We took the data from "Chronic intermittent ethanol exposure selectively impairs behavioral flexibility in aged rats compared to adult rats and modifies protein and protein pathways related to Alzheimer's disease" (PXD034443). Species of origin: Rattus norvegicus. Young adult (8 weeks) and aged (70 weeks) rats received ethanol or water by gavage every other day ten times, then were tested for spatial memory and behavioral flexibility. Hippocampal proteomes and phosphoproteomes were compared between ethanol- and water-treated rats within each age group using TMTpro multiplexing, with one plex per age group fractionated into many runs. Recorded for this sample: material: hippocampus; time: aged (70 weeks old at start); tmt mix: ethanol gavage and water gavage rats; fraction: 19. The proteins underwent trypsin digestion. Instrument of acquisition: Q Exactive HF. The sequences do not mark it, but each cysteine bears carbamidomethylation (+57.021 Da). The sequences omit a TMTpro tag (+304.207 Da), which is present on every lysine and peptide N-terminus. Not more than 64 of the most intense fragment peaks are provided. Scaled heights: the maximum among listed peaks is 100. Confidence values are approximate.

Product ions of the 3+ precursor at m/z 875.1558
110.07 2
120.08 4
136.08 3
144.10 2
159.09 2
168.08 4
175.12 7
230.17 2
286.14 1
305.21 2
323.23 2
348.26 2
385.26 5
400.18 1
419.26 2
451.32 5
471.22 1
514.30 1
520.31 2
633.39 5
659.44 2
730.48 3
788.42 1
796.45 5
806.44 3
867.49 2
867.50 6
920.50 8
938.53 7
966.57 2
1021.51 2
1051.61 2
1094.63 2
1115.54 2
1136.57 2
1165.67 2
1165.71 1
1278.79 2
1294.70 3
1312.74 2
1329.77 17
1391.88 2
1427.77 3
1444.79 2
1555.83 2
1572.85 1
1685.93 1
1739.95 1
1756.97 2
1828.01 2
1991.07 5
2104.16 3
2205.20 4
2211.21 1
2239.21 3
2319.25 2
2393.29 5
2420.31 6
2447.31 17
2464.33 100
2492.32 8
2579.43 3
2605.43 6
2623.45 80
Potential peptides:
1. NTIYAALQDFAQVTLREPLR (confidence 99%)
Cleavages seen: 12 of 19 | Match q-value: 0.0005 | Source protein: Cytoplasmic FMR1-interacting protein (Cyfip2, A0A0G2JT63) | Protein's organism: Rattus norvegicus | Residues whose order the peaks leave open: F10-R16, P18-L19
Ions assigned: imm F 120.08 | imm Y 136.08 | y(1) 175.12 | whole tag 305.21 | y(3) 385.26 | b(1) 419.26 | y(4) 514.30 | b(2) 520.31 | b(3) 633.39 | b(4) 796.45 | b(5) 867.49 | y(7)-NH3 867.50 | b(6) 938.53 | y(8)-NH3 966.57 | b(7) 1051.61 | y(9)-NH3 1094.63 | y(10)-NH3 1165.67 | b(9) 1294.70 | y(11)-NH3 1312.74 | y(11) 1329.77 | y(12)-NH3 1427.77 | y(12) 1444.79 | y(13)-NH3 1555.83 | y(13) 1572.85 | y(14) 1685.93 | y(15) 1756.97 | y(16) 1828.01 | y(17) 1991.07 | y(18) 2104.16 | y(19) 2205.20 | a(17) 2211.21 | b(17) 2239.21 | b(18)-NH3 2319.25 | parent 2623.45